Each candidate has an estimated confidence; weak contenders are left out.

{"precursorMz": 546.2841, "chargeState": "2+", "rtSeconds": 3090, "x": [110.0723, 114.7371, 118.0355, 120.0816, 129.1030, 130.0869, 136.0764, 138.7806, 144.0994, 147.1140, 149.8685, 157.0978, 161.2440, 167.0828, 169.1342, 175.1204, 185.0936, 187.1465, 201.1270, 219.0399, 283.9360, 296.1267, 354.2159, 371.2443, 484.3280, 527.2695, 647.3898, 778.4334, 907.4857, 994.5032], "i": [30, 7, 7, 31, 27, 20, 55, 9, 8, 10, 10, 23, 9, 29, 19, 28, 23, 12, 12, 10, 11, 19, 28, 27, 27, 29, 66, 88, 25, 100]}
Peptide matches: {"PSEMYLPVR": 0.99}
Formula: C49H78N12O14S
Error: +5.1 ppm
Share of listed intensity explained: 67%
Backbone bonds with an ion: 7 of 8
Source protein: Arf-GAP with SH3 domain, ANK repeat and PH domain-containing protein 3 (ASAP3, Q8TDY4)
Fragment matches:
994.50,y8
778.43,y6
647.39,y5
136.08,imm. Y
167.08,b2-H2O
354.22,y3-NH3
175.12,y1
371.24,y3
484.33,y4
907.49,y7
157.10,a2
185.09,b2
296.13,b3-H2O

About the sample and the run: Sampled organism(s): Homo sapiens. The technique used to fragment the peptides was HCD.